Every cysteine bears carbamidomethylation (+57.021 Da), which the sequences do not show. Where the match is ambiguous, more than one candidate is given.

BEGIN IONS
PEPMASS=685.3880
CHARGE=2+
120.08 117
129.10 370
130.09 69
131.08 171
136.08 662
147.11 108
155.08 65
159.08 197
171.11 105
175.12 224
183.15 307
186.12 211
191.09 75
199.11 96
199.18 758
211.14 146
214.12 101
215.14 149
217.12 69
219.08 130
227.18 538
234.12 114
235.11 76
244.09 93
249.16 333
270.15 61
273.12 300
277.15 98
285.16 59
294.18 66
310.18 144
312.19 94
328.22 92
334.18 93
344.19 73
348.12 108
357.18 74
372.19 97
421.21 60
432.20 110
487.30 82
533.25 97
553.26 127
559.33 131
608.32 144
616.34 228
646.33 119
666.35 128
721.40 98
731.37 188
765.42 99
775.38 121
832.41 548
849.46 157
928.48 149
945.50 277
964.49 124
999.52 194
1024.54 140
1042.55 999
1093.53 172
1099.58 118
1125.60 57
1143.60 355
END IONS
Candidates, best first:
1) IITPLTDEQLAR - 99%
Chemical formula: C60H104N16O20; Theoretical neutral mass: 1368.7613 Da; Error: +0.1 ppm; Backbone bonds with an ion: 8 of 11; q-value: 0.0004; Residues the ladder does not order: Q9-A11
Assignments:
* 171.11 = int. TP-CO
* 175.12 = y1
* 183.15 = int. PL-CO
* 199.11 = int. TP
* 199.18 = a2
* 211.14 = int. PL
* 215.14 = int. IT
* 227.18 = b2
* 294.18 = int. ITP-H2O
* 312.19 = int. ITP
* 328.22 = b3
* 487.30 = y4
* 616.34 = y5
* 731.37 = y6
* 832.41 = y7
* 928.48 = y8-NH3
* 945.50 = y8
* 1024.54 = y9-H2O
* 1042.55 = y9
* 1125.60 = y10-H2O
* 1143.60 = y10

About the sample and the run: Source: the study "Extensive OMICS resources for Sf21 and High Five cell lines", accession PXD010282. The study covers Spodoptera frugiperda and Trichoplusia ni. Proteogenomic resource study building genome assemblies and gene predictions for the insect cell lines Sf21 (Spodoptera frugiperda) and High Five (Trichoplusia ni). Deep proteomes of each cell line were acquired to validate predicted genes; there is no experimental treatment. Conditions of this sample: strain: Sf21; material: cells; extract: tryptic peptides, high pH reversed-phase prefractionated; method: MaxQuant Andromeda peak list, HCD FTMS. The proteins were cleaved with trypsin. Charge deconvolution was applied to those fragments whose charge was readable.